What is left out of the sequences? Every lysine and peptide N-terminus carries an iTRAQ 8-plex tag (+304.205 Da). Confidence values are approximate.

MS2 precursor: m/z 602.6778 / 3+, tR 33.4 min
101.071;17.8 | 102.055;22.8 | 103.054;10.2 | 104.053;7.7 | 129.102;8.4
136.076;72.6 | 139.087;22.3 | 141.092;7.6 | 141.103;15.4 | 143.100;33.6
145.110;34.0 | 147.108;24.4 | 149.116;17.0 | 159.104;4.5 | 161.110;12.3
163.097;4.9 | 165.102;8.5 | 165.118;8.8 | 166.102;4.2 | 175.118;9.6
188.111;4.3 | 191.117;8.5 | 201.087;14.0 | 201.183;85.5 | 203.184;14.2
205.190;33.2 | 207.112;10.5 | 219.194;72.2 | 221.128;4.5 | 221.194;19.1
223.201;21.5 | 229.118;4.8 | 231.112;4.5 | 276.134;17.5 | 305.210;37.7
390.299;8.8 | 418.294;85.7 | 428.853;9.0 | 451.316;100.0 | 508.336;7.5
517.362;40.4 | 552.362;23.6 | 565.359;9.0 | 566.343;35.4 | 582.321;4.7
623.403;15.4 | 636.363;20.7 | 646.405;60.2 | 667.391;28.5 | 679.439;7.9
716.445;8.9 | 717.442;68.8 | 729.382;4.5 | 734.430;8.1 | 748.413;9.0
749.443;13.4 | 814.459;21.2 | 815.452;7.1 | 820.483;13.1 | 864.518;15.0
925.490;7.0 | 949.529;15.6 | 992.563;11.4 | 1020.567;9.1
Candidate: LSMIAEAYATK (0.99)
PTMs: only the fixed ones; Formula: C67[13C]14H136N18[15N]2O23S; Bond coverage: 9 of 10; Organism: Acanthochromis polyacanthus
Labelled peaks: 102.055 [immonium E] | 104.053 [immonium M] | 136.076 [immonium Y] | 305.210 [cleaved tag] | 390.299 [a1] | 418.294 [b1] | 451.316 [y1] | 552.362 [y2] | 623.403 [y3] | 636.363 [b3] | 749.443 [b4] | 820.483 [b5] | 949.529 [b6] | 992.563 [a7] | 1020.567 [b7]

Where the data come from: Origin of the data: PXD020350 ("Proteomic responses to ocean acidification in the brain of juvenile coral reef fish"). organism=Acanthochromis polyacanthus. Recorded for this sample: material: whole brain; time: juvenile, 5 weeks old; extract: protein, tryptic peptides, SCX fractionated; mixed channels: control and elevated CO2 (short-term, long-term, inter-generational) for sensitive and tolerant parental phenotypes. Enzymatic digestion was performed using trypsin. Data were collected on Q Exactive HF.